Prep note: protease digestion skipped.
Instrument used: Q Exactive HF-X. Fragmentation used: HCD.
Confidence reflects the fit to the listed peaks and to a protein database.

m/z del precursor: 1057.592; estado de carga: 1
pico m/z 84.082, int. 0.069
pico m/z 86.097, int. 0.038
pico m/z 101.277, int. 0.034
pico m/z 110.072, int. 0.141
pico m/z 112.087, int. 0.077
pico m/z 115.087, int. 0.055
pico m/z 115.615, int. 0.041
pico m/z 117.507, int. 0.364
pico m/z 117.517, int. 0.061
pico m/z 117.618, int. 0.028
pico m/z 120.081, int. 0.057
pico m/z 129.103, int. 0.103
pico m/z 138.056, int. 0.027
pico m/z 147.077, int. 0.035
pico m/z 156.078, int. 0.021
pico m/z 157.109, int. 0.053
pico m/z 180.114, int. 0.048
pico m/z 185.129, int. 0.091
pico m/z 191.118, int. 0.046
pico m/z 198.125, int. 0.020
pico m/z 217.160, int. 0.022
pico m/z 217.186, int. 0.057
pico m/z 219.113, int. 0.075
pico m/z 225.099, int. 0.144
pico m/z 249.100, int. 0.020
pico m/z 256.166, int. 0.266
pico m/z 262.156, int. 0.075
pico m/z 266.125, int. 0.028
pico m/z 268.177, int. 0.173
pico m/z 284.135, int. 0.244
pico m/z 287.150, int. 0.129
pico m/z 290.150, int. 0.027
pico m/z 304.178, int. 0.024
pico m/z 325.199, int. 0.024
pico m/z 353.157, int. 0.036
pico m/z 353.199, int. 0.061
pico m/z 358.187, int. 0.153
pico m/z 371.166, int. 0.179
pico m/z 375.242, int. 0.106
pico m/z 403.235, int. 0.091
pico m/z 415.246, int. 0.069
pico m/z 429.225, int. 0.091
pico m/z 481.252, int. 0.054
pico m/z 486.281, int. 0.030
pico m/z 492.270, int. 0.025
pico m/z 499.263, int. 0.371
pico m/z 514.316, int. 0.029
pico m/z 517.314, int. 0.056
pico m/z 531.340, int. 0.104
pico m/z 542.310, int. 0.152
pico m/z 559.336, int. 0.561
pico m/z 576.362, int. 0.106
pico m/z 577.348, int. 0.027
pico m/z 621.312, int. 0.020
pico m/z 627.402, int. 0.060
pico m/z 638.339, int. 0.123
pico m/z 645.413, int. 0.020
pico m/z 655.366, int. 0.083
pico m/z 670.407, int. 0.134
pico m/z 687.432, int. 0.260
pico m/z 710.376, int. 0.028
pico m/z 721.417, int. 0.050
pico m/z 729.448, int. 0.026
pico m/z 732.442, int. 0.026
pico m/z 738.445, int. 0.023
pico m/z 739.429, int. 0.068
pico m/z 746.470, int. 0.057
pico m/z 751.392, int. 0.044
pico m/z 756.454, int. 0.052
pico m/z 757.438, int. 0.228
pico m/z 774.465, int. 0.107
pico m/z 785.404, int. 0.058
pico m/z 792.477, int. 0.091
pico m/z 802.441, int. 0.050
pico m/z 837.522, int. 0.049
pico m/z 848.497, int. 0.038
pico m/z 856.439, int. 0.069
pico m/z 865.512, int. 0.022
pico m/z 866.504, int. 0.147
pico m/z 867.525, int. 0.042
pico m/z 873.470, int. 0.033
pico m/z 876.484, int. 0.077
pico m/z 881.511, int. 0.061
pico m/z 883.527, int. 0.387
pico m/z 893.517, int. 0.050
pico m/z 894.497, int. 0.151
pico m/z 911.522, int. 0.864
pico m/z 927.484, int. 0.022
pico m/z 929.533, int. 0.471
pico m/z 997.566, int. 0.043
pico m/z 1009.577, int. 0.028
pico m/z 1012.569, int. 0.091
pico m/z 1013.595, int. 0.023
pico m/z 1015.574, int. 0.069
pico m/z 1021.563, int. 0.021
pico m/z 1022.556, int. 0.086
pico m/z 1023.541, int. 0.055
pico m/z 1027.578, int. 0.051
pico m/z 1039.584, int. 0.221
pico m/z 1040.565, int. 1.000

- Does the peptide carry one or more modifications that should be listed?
  No, none.

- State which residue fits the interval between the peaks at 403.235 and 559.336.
  Gap 156.101: arginine (R), residue mass 156.101.

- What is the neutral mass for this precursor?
  By the relation M = (m/z − 1.00728) × 1, M is 1056.585 Da.

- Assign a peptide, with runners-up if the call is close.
  IAAFRKSHQ
Assignment confidence: 99%
Alternative assignments: none found

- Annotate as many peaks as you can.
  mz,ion
147.077,y1 +Q
284.135,y2 +H
371.166,y3 +S
499.263,y4 +K
655.366,y5 +R
873.470,y7 +AF
185.129,b2 +IA
256.166,b3 +A
403.235,b4 +F
559.336,b5 +R
687.432,b6 +K
774.465,b7 +S
911.522,b8 +H
266.125,y2-H2O
353.157,y3-H2O
481.252,y4-H2O
638.339,y5-NH3
785.404,y6-NH3
856.439,y7-NH3
927.484,y8-NH3
542.310,b5-NH3
670.407,b6-NH3
756.454,b7-H2O
757.438,b7-NH3
893.517,b8-H2O
894.497,b8-NH3
375.242,a4
531.340,a5
746.470,a7
883.527,a8
1039.584,p-H2O
1040.565,p-NH3
191.118,int(AF-CO)
219.113,int(AF)
225.099,int(SH)
290.150,int(AAF)
304.178,int(FR)
84.082,immonium K-NH3
86.097,immonium L/I
110.072,immonium H
112.087,immonium R-NH3
120.081,immonium F

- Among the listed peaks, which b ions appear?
  b2, b3, b4, b5, b6, b7 and b8.

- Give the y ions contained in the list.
  y1, y2, y3, y4, y5 and y7.